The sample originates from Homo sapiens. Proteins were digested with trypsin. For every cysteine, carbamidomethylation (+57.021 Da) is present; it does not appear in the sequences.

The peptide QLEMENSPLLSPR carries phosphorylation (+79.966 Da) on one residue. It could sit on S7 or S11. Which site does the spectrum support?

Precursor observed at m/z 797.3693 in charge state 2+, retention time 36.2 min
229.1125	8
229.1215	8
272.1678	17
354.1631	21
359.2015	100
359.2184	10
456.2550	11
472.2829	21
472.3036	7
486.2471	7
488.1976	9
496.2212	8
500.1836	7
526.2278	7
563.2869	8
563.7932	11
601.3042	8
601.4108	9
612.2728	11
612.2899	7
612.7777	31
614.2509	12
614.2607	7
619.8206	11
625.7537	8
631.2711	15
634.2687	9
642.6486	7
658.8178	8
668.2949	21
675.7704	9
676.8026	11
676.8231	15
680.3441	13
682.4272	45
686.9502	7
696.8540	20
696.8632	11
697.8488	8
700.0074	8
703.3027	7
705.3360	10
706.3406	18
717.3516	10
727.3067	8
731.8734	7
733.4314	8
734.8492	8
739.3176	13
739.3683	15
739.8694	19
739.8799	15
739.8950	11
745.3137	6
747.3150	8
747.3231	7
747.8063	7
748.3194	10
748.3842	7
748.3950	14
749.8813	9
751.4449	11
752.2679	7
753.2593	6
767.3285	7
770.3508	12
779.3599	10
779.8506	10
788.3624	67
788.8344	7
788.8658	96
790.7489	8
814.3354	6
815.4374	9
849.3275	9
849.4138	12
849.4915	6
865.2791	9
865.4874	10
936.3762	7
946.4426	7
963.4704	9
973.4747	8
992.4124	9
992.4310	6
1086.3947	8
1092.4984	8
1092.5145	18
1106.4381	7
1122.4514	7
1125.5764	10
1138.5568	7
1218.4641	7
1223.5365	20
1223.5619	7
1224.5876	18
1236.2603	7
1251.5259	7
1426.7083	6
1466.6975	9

y3 at 359.2015, y4 at 472.2829 and y6 at 682.4272 will fit S7 but will not fit S11. It is on S7, making the peptide QLEMENS[Phospho]PLLSPR.

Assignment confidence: 0.99
Labelled peaks:
y2 272.17
b3-NH3 354.16
y3 359.20
y4 472.28
y10-H3PO4++ 563.29
y10-H3PO4++ iso1 563.79
y10++ 612.27
b5-NH3 614.25
b5 631.27
y11-NH3++ 668.29
y11++ 676.80
y6 682.43
b6-H2O 727.31
b6 745.31
p-H3PO4++ 748.38
y7-H3PO4 751.44
p-H2O++ 788.36
p-NH3++ 788.87
b7-H3PO4 814.34
y7 849.41
y8-H3PO4 865.49
y8-NH3 946.44
y8 963.47
y9 1092.51
b9 1122.45
y10-H3PO4 1125.58
y10 1223.54
b11-H3PO4 1224.59